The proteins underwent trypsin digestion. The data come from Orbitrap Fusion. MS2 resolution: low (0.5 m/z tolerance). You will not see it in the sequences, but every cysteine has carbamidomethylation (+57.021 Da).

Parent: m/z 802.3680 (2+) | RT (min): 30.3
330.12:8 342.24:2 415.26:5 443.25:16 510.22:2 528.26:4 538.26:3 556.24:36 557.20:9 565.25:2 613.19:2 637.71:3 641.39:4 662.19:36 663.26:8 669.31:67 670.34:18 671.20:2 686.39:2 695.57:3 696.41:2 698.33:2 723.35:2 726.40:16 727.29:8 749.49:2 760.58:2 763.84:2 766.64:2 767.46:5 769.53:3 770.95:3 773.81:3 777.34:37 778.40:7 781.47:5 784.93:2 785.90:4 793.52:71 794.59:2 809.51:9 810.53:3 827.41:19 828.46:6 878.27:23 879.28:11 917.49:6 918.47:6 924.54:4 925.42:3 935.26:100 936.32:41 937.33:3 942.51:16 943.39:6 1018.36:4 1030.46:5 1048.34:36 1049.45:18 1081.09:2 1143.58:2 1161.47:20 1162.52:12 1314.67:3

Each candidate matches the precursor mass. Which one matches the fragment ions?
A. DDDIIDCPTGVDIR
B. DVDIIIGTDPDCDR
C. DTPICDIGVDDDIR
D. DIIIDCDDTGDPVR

Best fit: B
Matched b and y fragment ions: 1 for A, 17 for B, 0 for C and 1 for D.

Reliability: very high, 99%
Matched peaks:
330.12	b3
415.26	a4
443.25	b4
528.26	a5
538.26	b5-H2O
556.24	b5
557.20	b5 13C
565.25	y4
637.71	y11 2+
641.39	a6
662.19	y5
663.26	y5 13C
669.31	b6
670.34	b6 13C
726.40	b7
727.29	b7 13C
777.34	y6
778.40	y6 13C
793.52	precursor-H2O 2+
809.51	b8-H2O
810.53	b8-H2O 13C
827.41	b8
828.46	b8 13C
878.27	y7
879.28	y7 13C
924.54	b9-H2O
935.26	y8
936.32	y8 13C
942.51	b9
943.39	b9 13C
1030.46	y9-H2O
1048.34	y9
1049.45	y9 13C
1161.47	y10
1162.52	y10 13C
1314.67	b12